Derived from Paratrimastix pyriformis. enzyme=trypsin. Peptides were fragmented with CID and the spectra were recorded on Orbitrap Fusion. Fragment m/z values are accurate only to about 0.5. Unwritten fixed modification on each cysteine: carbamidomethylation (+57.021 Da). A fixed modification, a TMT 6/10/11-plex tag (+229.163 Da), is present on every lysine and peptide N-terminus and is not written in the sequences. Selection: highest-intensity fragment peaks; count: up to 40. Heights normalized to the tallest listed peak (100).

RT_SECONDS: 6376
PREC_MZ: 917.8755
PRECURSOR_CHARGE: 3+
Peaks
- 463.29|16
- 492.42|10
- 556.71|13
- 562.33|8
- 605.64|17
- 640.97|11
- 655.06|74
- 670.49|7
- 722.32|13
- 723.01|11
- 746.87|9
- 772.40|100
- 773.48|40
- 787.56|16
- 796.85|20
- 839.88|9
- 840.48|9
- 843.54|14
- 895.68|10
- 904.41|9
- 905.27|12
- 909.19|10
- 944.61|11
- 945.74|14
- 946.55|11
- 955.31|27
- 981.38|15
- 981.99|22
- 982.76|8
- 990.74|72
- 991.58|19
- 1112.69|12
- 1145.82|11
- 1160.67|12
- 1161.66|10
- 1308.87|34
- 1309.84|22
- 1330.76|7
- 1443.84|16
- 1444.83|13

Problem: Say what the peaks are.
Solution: 463.29 (y2 +SK); 562.33 (y3 +V); 843.54 (y6 +APL); 944.61 (y7 +T); 1160.67 (y9 +SE); 1443.84 (y12 +PSV); 722.32 (y12^2+); 492.42 (b5^2+); 1112.69 (b6 +E); 605.64 (b7^2+ +P); 1308.87 (b8 +V); 655.06 (b8^2+); 746.87 (b10^2+ +PS); 796.85 (b11^2+ +V); 839.88 (b12^2+ +S); 904.41 (b13^2+ +E); 955.31 (b14^2+ +T); 990.74 (b15^2+ +A); 787.56 (b11-H2O^2+); 895.68 (b13-H2O^2+); 772.40 (y5 or y13^2+); 1161.66 (y9 isotope); 1309.84 (b8 isotope); 1444.83 (y12 isotope)

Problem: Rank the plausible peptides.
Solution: KLGPEEPVPSVSETAPLVSK
Confidence: confident, 99%

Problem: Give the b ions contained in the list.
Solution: b5, b6, b7, b8, b10, b11, b12, b13, b14 and b15.

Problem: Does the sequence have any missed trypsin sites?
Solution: Missed sites: 1, after K1.